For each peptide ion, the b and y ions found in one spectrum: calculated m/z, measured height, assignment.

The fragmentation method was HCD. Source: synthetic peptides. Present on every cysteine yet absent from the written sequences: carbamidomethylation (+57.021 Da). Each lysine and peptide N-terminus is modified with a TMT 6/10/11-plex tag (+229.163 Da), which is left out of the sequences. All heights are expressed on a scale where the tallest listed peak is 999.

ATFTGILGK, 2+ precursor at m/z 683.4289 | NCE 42
<pre>
- 301.207 | 999 <b1>
- 330.236 | 30 <y4++>
- 376.276 | 480 <y1>
- 402.255 | 749 <b2>
- 433.297 | 929 <y2>
- 546.381 | 619 <y3>
- 549.323 | 340 <b3>
- 650.371 | 260 <b4>
- 659.465 | 100 <y4>
- 707.393 | 639 <b5>
- 716.487 | 270 <y5>
- 817.534 | 170 <y6>
- 820.477 | 300 <b6>
- 933.561 | 110 <b7>
- 964.603 | 90 <y7>
- 990.582 | 50 <b8>
- 1065.651 | 80 <y8>
</pre>

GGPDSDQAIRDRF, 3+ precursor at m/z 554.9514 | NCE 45
<pre>
- 166.086 | 50 <y1>
- 287.192 | 160 <b1>
- 322.187 | 460 <y2>
- 344.213 | 979 <b2>
- 353.703 | 20 <y5++>
- 437.214 | 120 <y3>
- 441.266 | 20 <b3>
- 453.251 | 270 <y7++>
- 554.281 | 110 <y9++>
- 556.293 | 999 <b4>
- 643.325 | 160 <b5>
- 671.333 | 90 <b11++>
- 758.352 | 430 <b6>
- 886.410 | 50 <b7>
- 957.448 | 30 <b8>
</pre>

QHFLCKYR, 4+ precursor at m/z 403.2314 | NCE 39
<pre>
- 120.081 | 999 <immonium F>
- 175.119 | 280 <y1>
- 248.147 | 170 <b2++>
- 321.682 | 70 <b3++>
- 338.182 | 30 <y2>
- 348.224 | 50 <y3++>
- 358.229 | 759 <b1>
- 378.224 | 20 <b4++>
- 418.232 | 20 <y7+++>
- 428.239 | 350 <y4++>
- 479.269 | 20 <b7+++>
- 484.781 | 589 <y5++>
- 495.288 | 490 <b2>
- 558.315 | 320 <y6++>
- 626.845 | 30 <y7++>
- 642.356 | 30 <b3>
</pre>

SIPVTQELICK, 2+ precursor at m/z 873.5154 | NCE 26
<pre>
- 317.202 | 170 <b1>
- 376.276 | 90 <y1>
- 430.286 | 999 <b2>
- 536.306 | 190 <y2>
- 626.407 | 100 <b4>
- 649.390 | 110 <y3>
- 658.876 | 110 <y9++>
- 715.418 | 50 <y10++>
- 727.455 | 60 <b5>
- 762.474 | 90 <y4>
- 855.514 | 50 <b6>
- 891.517 | 70 <y5>
- 984.556 | 80 <b7>
- 1019.576 | 50 <y6>
- 1097.640 | 70 <b8>
- 1120.623 | 110 <y7>
- 1210.724 | 90 <b9>
- 1219.692 | 20 <y8>
- 1316.745 | 589 <y9>
- 1370.755 | 20 <b10>
- 1429.829 | 20 <y10>
</pre>

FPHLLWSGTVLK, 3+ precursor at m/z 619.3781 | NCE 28
<pre>
- 294.718 | 10 <y3++>
- 306.179 | 370 <b3++>
- 362.721 | 909 <b4++>
- 376.276 | 430 <y1>
- 377.239 | 40 <b1>
- 419.263 | 999 <b5++>
- 474.291 | 20 <b2>
- 489.360 | 899 <y2>
- 510.308 | 80 <y7++>
- 512.302 | 430 <b6++>
- 555.819 | 500 <b7++>
- 566.850 | 20 <y8++>
- 584.329 | 180 <b8++>
- 588.428 | 300 <y3>
- 611.350 | 250 <b3>
- 634.853 | 280 <b9++>
- 684.387 | 210 <b10++>
- 689.476 | 190 <y4>
- 724.434 | 120 <b4>
- 740.448 | 10 <y11++>
- 740.929 | 120 <b11++>
- 746.497 | 420 <y5>
- 833.529 | 450 <y6>
- 837.518 | 170 <b5>
- 1019.609 | 250 <y7>
- 1023.598 | 20 <b6>
- 1132.693 | 50 <y8>
</pre>

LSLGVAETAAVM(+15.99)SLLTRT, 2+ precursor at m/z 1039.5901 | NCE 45
<pre>
- 276.167 | 240 <y2>
- 343.254 | 859 <b1>
- 377.214 | 50 <y3>
- 430.286 | 999 <b2>
- 490.298 | 60 <y4>
- 543.370 | 390 <b3>
- 600.392 | 979 <b4>
- 603.382 | 240 <y5>
- 690.414 | 120 <y6>
- 699.460 | 729 <b5>
- 770.497 | 440 <b6>
- 899.540 | 390 <b7>
- 1000.588 | 240 <b8>
- 1071.625 | 250 <b9>
- 1142.662 | 220 <b10>
- 1241.730 | 70 <b11>
</pre>

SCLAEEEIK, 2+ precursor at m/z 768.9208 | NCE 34
<pre>
- 317.202 | 370 <b1>
- 376.276 | 999 <y1>
- 477.233 | 470 <b2>
- 489.360 | 490 <y2>
- 590.317 | 380 <b3>
- 618.402 | 270 <y3>
- 661.354 | 320 <b4>
- 747.445 | 300 <y4>
- 790.397 | 360 <b5>
- 876.488 | 180 <y5>
- 919.439 | 230 <b6>
- 947.525 | 240 <y6>
- 1048.482 | 360 <b7>
- 1060.609 | 90 <y7>
- 1161.566 | 160 <b8>
- 1220.639 | 90 <y8>
</pre>

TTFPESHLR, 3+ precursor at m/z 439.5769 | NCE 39
<pre>
- 175.119 | 220 <y1>
- 213.135 | 80 <y3++>
- 256.651 | 50 <y4++>
- 288.203 | 130 <y2>
- 331.218 | 330 <b1>
- 369.698 | 70 <y6++>
- 425.262 | 140 <y3>
- 432.266 | 999 <b2>
- 512.294 | 559 <y4>
- 579.334 | 519 <b3>
- 641.337 | 340 <y5>
- 738.389 | 340 <y6>
- 805.429 | 30 <b5>
</pre>

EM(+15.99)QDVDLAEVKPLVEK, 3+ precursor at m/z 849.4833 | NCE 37
<pre>
- 359.213 | 360 <b1>
- 376.276 | 430 <y1>
- 407.765 | 20 <y5++>
- 505.318 | 320 <y2>
- 506.248 | 40 <b2>
- 586.394 | 260 <y6++>
- 604.387 | 240 <y3>
- 634.307 | 20 <b3>
- 635.929 | 220 <y7++>
- 700.450 | 90 <y8++>
- 717.471 | 90 <y4>
- 735.968 | 80 <y9++>
- 749.334 | 90 <b4>
- 792.510 | 220 <y10++>
- 814.524 | 999 <y5>
- 848.402 | 20 <b5>
- 850.024 | 50 <y11++>
- 866.963 | 100 <b11++>
- 957.072 | 30 <y13++>
- 963.429 | 120 <b6>
- 972.032 | 10 <b13++>
- 1021.101 | 20 <y14++>
- 1076.513 | 30 <b7>
- 1086.087 | 10 <b15++>
- 1147.550 | 20 <b8>
- 1171.781 | 80 <y6>
- 1270.850 | 20 <y7>
- 1276.593 | 40 <b9>
- 1375.661 | 20 <b10>
- 1399.892 | 20 <y8>
- 1470.930 | 20 <y9>
- 1699.041 | 10 <y11>
</pre>

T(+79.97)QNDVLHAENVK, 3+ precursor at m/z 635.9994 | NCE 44
<pre>
- 376.276 | 999 <y1>
- 411.184 | 160 <b1>
- 463.766 | 90 <y6++>
- 475.344 | 350 <y2>
- 539.243 | 40 <b2>
- 559.266 | 20 <b7++>
- 589.387 | 440 <y3>
- 653.286 | 100 <b3>
- 718.430 | 420 <y4>
- 768.313 | 589 <b4>
- 789.467 | 559 <y5>
- 867.381 | 240 <b5>
- 926.526 | 100 <y6>
- 980.465 | 150 <b6>
</pre>

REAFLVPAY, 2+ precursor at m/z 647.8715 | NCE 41
<pre>
- 182.081 | 130 <y1>
- 253.118 | 210 <y2>
- 350.171 | 280 <y3>
- 367.213 | 370 <b4++>
- 386.271 | 110 <b1>
- 423.755 | 410 <b5++>
- 449.239 | 10 <y4>
- 473.290 | 150 <b6++>
- 515.314 | 40 <b2>
- 521.816 | 50 <b7++>
- 586.351 | 100 <b3>
- 733.419 | 809 <b4>
- 846.503 | 999 <b5>
- 945.572 | 280 <b6>
</pre>

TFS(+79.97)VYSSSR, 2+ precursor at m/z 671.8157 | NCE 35
<pre>
- 175.119 | 909 <y1>
- 262.151 | 210 <y2>
- 331.218 | 999 <b1>
- 349.183 | 120 <y3>
- 436.215 | 280 <y4>
- 478.286 | 350 <b2>
- 599.278 | 390 <y5>
- 698.347 | 490 <y6>
</pre>